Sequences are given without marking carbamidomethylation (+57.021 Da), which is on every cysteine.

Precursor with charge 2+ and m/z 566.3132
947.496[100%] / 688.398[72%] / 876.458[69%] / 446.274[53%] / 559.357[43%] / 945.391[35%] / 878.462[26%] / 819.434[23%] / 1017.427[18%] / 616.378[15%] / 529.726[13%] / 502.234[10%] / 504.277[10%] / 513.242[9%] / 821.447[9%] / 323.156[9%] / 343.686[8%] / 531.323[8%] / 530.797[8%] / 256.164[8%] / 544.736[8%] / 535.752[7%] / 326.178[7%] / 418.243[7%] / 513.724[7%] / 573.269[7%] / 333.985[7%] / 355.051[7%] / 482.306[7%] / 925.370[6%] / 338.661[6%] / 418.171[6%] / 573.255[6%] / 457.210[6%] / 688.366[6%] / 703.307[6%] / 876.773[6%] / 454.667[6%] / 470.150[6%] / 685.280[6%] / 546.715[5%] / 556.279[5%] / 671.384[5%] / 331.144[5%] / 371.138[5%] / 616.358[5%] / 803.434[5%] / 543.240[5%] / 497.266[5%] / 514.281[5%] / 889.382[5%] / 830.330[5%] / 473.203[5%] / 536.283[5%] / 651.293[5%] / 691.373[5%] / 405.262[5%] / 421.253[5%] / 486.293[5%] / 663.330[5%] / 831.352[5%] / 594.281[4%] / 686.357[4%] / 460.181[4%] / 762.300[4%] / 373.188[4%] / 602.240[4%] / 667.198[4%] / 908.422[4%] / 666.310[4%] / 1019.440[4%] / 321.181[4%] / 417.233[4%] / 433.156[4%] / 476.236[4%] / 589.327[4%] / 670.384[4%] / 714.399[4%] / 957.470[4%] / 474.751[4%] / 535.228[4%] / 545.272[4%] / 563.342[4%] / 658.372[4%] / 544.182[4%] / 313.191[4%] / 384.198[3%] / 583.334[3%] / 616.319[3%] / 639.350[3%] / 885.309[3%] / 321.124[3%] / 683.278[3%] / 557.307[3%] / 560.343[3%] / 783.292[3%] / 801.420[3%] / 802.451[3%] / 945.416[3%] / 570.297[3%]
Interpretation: ALAGMELSALR (confidence 99%)
Elemental formula: C48H86N14O15S | Explained intensity: 45% | Backbone bonds with an ion: 7 of 10 | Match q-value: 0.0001 | Source protein: N-formylglutamate deformylase (CCNA_00780, A0A0H3C4L3) | Protein positions: 298-308 | Measured neutral mass: 1130.612 Da
Peak annotations: 256.164 b3; 313.191 b4; 373.188 int LAGM; 446.274 y4; 530.797 y10 2+; 545.272 a6; 557.307 precursor-H2O 2+; 559.357 y5; 573.269 b6; 670.384 y6-H2O; 671.384 y6-NH3; 686.357 b7; 688.398 y6; 801.420 y7-H2O; 819.434 y7; 876.458 y8; 947.496 y9

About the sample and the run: Biological source: Caulobacter vibrioides NA1000. Recorded for this sample: strain: NA1000; medium: PYE. For digestion, trypsin was used. Acquisition was done on timsTOF Pro.